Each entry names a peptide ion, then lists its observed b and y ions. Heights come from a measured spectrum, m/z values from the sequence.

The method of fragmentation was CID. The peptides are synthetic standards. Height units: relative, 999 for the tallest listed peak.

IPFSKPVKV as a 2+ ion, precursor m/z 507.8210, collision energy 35
211.144	30	b2
246.181	20	y2
358.213	20	b3
402.753	80	y7++
442.302	80	y4
449.281	270	b8++
451.279	999	y8++
570.397	20	y5
573.340	20	b5
657.429	60	y6
769.461	40	b7
804.498	130	y7
901.551	40	y8

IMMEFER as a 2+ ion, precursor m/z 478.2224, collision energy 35
175.119	10	y1
245.132	390	b2
304.162	30	y2
356.160	70	y5++
376.172	50	b3
421.680	50	y6++
451.230	120	y3
505.215	50	b4
580.273	230	y4
652.283	10	b5
711.313	999	y5
781.326	20	b6
842.354	170	y6

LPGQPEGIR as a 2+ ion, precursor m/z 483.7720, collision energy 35
175.119	100	y1
211.144	40	b2
268.166	10	b3
286.164	30	y5++
345.224	60	y3
350.193	60	y6++
396.224	170	b4
427.230	999	y8++
474.267	200	y4
571.320	609	y5
622.320	20	b6
699.378	30	y6
756.400	190	y7
792.425	20	b8
853.453	40	y8

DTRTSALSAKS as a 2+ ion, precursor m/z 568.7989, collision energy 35
234.145	50	y2
305.182	20	y3
392.214	30	y4
416.712	10	b8++
505.298	10	y5
511.285	999	y10++
516.278	110	b10++
561.263	20	b5
632.300	20	b6
745.384	120	b7
832.416	100	b8
903.453	470	b9

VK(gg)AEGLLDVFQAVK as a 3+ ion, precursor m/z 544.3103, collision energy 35
246.181	140	y2
296.676	20	y5++
300.161	20	b5++
317.218	140	y3
342.214	130	b2
346.211	70	y6++
356.703	110	b6++
403.724	190	y7++
413.251	500	b3
445.277	210	y4
460.266	500	y8++
470.759	450	b8++
516.808	130	y9++
520.293	979	b9++
592.345	999	y5
593.827	340	b10++
599.315	60	b5
645.359	40	y12++
657.856	240	b11++
691.414	280	y6
693.375	559	b12++
712.399	629	b6
742.909	849	b13++
806.441	579	y7
825.483	150	b7
919.525	50	y8
940.510	190	b8
1039.578	30	b9

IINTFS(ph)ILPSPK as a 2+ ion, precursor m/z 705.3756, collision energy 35
227.175	70	b2
244.166	220	y2
327.713	30	y6++
331.198	80	y3
341.218	170	b3
411.212	90	y7++
428.250	999	y4
442.266	80	b4
484.746	120	y8++
535.270	90	y9++
541.334	360	y5
589.334	240	b5
592.292	350	y10++
648.834	160	y11++
654.419	260	y6
756.333	90	b6
821.417	260	y7
869.417	60	b7
968.485	120	y8
982.501	300	b8
1069.533	160	y9
1079.554	60	b9
1166.586	210	b10
1183.576	250	y10
1263.638	70	b11